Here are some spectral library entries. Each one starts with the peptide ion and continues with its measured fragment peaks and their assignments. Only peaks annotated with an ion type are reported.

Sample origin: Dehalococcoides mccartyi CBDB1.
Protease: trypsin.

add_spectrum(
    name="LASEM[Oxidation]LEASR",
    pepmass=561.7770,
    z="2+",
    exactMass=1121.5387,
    ms2=[(157.134, 40, "a2"), (175.119, 7, "y1"), (185.129, 33, "b2"), (189.087, 4, "int SE-CO"), (217.082, 9, "int SE"), (262.151, 7, "y2"), (272.160, 10, "b3"), (333.188, 20, "y3"), (361.679, 12, "y6++"), (364.117, 8, "int SEM[Oxidation]"), (383.193, 6, "b4-H2O"), (426.200, 4, "y7++"), (437.717, 5, "y8-CH4SO++"), (460.711, 12, "y8-H2O++"), (462.231, 32, "y4"), (469.716, 27, "y8++"), (473.238, 3, "y9-CH4SO++"), (477.203, 3, "int SEM[Oxidation]L"), (496.228, 8, "y9-H2O++"), (505.234, 12, "y9++"), (529.777, 10, "precursor-CH4SO++"), (530.228, 3, "b5-H2O"), (552.770, 33, "precursor-H2O++"), (575.316, 40, "y5"), (658.352, 8, "y6-CH4SO"), (722.351, 45, "y6"), (787.395, 7, "y7-CH4SO"), (833.383, 3, "y7-H2O"), (851.396, 19, "y7"), (874.428, 29, "y8-CH4SO"), (920.416, 5, "y8-H2O"), (938.426, 100, "y8"), (945.466, 5, "y9-CH4SO"), (991.449, 5, "y9-H2O"), (1009.463, 28, "y9")]
)
Probability correct: 99%

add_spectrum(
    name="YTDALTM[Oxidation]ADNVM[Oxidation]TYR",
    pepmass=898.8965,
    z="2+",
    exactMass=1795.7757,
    ms2=[(136.076, 31, "immonium Y"), (175.119, 16, "y1"), (288.119, 22, "int TDA"), (338.184, 16, "y2"), (380.145, 51, "b3"), (401.202, 21, "int TDAL"), (423.188, 18, "a4"), (439.229, 18, "y3"), (451.184, 61, "b4"), (536.273, 27, "a5"), (564.269, 20, "b5"), (586.268, 35, "y4"), (665.315, 21, "b6"), (799.376, 17, "y6"), (866.900, 18, "precursor-CH4SO++"), (914.406, 37, "y7"), (921.445, 15, "y8-CH4SO"), (985.444, 63, "y8"), (1068.479, 37, "y9-CH4SO"), (1132.477, 56, "y9"), (1169.528, 70, "y10-CH4SO"), (1233.523, 100, "y10"), (1346.608, 37, "y11")]
)
Probability correct: 99%

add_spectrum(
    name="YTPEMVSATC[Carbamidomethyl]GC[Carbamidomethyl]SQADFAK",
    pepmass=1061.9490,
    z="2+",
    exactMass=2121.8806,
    ms2=[(218.150, 9, "y2"), (227.103, 21, "int PE"), (237.123, 10, "a2"), (358.143, 31, "int PEM"), (365.219, 11, "y3"), (457.211, 22, "int PEMV"), (480.244, 9, "y4"), (551.288, 8, "y5"), (604.244, 6, "b5-H2O"), (703.314, 8, "b6-H2O"), (721.326, 14, "b6"), (920.887, 15, "y17-H2O++"), (921.392, 23, "y17-NH3++"), (929.893, 100, "y17++"), (983.423, 26, "y9"), (1053.444, 7, "precursor-NH3++"), (1143.454, 15, "y10"), (1144.459, 16, "y10 iso1"), (1244.501, 28, "y11"), (1315.544, 27, "y12"), (1384.562, 7, "y13-H2O"), (1402.579, 54, "y13"), (1501.638, 19, "y14")]
)
Probability correct: 99%